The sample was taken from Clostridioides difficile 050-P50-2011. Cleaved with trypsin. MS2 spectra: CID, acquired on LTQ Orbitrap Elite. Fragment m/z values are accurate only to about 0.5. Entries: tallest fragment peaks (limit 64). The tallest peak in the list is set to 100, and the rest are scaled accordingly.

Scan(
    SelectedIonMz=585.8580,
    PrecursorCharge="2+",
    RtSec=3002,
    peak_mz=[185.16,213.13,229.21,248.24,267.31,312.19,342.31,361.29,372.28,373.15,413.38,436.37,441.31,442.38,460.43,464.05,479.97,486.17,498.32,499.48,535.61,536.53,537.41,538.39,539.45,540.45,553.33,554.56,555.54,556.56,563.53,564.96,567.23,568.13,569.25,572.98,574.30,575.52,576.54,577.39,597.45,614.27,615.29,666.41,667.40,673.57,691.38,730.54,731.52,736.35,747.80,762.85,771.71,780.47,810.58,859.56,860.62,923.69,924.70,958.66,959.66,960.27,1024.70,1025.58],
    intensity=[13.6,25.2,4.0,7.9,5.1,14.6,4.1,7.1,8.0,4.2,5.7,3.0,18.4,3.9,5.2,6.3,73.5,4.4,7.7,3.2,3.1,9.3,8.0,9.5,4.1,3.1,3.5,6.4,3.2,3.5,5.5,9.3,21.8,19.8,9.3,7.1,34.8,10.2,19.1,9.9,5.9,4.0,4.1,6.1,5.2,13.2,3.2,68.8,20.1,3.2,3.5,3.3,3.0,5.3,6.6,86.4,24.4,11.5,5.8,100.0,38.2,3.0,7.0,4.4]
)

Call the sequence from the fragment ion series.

Charge 2+ and m/z 585.8580 put the neutral mass of the precursor at 1169.701 Da.

y series read C-terminus first; origin at water plus a proton (19.018):
y2 248.24: +229.22 = a gap that may be D + N, or K/Q + T (this step gives no order)
y3 361.29: +113.05 = L/I
y4 460.43: +99.14 = V
y5 574.30: +113.87 = N
y6 673.57: +99.27 = V
y7 730.54: +56.97 = G
y8 859.56: +129.02 = E
y9 958.66: +99.10 = V
Beyond the last y ion, up to the whole peptide (MH+): 212.05 = a gap that may be D + P, or L/I + V (this step gives no order)

b ions read from the N-terminal end; the starting point is a proton (1.007):
b2 213.13: +212.12 = a gap that may be D + P, or L/I + V (this step gives no order)
b3 312.19: +99.06 = V
b4 441.31: +129.12 = E
b5 498.32: +57.01 = G
b6 597.45: +99.13 = V
b8 810.58: +213.13 = a gap that may be G + R, or N + V (this step gives no order)
b9 923.69: +113.11 = L/I
b10 1024.70: +101.01 = T
Taking water and the last b ion from MH+ leaves 128.00 = K/Q

That gives [212.12 Da]VEGVNVLT(K/Q); these steps do not settle the rest. L = Leu or Ile.

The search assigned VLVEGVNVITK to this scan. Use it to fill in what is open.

- VL: calculated 212.152, observed 212.12
Peptide mass: 1169.702 Da (calculated).

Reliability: very strong, 99%
Fragment assignments: 248.24: y2, 361.29: y3, 460.43: y4, 574.30: y5, 673.57: y6, 730.54: y7, 859.56: y8, 958.66: y9, 479.97: y9++, 536.53: y10++, 213.13: b2, 312.19: b3, 441.31: b4, 498.32: b5, 597.45: b6, 810.58: b8, 923.69: b9, 1024.70: b10, 556.56: y5-H2O, 185.16: a2, 413.38: a4, 499.48: b5 13C, 731.52: y7 13C, 860.62: y8 13C, 924.70: b9 13C, 959.66: y9 13C, 1025.58: b10 13C